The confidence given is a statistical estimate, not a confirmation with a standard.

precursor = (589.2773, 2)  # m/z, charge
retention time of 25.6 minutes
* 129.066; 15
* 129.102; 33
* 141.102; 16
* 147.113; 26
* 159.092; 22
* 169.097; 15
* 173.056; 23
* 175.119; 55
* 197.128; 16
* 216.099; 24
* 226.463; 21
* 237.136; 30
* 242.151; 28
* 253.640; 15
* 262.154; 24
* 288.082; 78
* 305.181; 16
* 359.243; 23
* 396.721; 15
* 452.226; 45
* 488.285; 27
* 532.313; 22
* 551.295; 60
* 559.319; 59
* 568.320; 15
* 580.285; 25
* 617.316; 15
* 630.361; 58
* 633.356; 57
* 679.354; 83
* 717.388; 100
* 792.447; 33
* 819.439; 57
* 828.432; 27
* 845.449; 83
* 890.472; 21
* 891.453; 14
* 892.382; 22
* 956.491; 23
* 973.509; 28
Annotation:
mz,ion
147.113,y1
305.181,y3
532.313,y5
633.356,y6
819.439,y7
890.472,y8
173.056,b2
288.082,b3
129.102,y1-H2O
159.092,imm(W)
Possible peptides:
1) DGDAWTLNGTK [99%]
Mods: none
Elemental formula: C50H76N14O19
Precursor error: -0.9 ppm
Explained intensity: 26%
Residues the ladder does not order: D1-G2, L7-N8, G9-T10

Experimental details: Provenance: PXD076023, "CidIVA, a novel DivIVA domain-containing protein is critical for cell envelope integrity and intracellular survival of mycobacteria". FLAG immunoprecipitation from cell lysates; reduction with TCEP, alkylation with iodoacetamide, trypsin digestion 16 h at 37 °C, C18 cleanup; LC-MS/MS on Orbitrap, Proteome Discoverer results. Recorded for this sample: organism: Mycobacterium smegmatis; material: cell lysate immunoprecipitate; treatment: anti-FLAG pull-down; time: 12 h growth. enzyme=trypsin. Fragmentation was carried out by HCD, with orbitrap as the instrument.